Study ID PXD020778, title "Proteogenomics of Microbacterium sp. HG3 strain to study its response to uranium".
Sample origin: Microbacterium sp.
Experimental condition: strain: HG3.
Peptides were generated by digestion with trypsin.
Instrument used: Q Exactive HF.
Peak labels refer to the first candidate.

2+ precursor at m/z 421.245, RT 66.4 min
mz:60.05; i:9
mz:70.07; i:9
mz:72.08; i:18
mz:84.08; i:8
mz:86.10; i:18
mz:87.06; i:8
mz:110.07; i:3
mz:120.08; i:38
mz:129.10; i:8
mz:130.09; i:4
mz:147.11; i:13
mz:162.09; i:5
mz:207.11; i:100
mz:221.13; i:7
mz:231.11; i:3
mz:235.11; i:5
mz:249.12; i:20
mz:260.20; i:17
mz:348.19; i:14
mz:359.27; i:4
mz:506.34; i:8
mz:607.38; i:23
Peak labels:
147.11: y1
260.20: y2
359.27: y3
506.34: y4
607.38: y5
235.11: b2
129.10: y1-H2O
130.09: y1-NH3
60.05: a1
207.11: a2
221.13: internal-FT-CO
231.11: internal-FT-H2O
249.12: internal-FT
348.19: internal-TFV
72.08: imm. V
84.08: imm. K-NH3
86.10: imm. L/I
120.08: imm. F
Top candidate: SFTFVLK, probability 99%
Modifications: none; Monoisotopic mass: 840.4745 Da; Bond coverage: 5 of 6; Protein: 50S ribosomal protein L11 (rplK, A0ACD4B4N3); Location: 67-73; Order not fixed by the main ion series: S1-F2